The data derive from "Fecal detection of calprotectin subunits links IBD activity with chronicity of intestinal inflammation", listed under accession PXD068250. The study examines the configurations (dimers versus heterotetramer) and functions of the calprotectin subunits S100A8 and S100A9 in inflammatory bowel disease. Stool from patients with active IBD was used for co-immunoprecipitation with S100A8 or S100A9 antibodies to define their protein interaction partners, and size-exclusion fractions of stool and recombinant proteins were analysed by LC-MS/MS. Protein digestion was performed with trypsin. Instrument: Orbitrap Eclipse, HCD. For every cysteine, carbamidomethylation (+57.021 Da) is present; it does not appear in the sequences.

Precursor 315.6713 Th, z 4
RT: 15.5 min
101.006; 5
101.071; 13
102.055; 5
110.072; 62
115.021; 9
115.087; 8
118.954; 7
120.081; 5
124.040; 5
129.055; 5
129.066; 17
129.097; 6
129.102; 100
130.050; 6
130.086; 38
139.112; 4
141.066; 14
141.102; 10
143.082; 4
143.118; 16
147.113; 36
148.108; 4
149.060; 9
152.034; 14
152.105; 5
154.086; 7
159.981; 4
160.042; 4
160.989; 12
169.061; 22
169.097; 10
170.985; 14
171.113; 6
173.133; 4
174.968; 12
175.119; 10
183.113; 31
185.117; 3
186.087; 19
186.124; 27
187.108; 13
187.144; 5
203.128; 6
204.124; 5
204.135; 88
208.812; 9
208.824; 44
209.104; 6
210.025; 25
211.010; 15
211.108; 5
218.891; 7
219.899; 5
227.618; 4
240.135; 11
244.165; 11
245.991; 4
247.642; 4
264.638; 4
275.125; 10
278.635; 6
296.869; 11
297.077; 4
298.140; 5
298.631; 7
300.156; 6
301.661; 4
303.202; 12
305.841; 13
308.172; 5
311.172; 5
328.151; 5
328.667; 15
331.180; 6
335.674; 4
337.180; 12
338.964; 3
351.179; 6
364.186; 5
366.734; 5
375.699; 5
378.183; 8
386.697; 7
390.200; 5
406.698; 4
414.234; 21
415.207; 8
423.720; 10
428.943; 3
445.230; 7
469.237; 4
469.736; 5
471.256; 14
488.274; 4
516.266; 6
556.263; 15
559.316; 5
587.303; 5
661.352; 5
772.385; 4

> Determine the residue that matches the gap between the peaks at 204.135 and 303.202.
The spacing comes out at 99.067. That corresponds to valine (V), residue mass 99.068.

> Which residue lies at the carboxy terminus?
Lysine, symbol K.

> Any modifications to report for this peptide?
No, none.

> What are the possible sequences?
GQGIHHAAGQVGK (prob. 0.99)

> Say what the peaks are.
{"y1": 147.113, "y2": 204.135, "y3": 303.202, "y3^2": 152.105, "y6": 559.316, "b2": 186.087, "b7^2": 351.179, "b8": 772.385, "b8^2": 386.697, "b9^2": 415.207, "y1-H2O": 129.102, "y1-NH3": 130.086, "y2-H2O": 186.124, "y2-NH3": 187.108, "y4-NH3": 414.234, "y5-NH3": 471.256, "y8-NH3^2": 375.699, "b2-NH3": 169.061, "b8-NH3^2": 378.183, "b9-NH3^2": 406.698, "precursor-H2O^4": 311.172, "internal GIH": 308.172, "internal GIHH": 445.230, "imm Q": 101.071, "imm H": 110.072}

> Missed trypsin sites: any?
Missed sites: 0.

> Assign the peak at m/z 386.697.
Peak m/z 386.697 -> b8^2: the first 8 residues (GQGIHHAA), charge 2+.

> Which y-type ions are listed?
y1, y2, y3 and y6.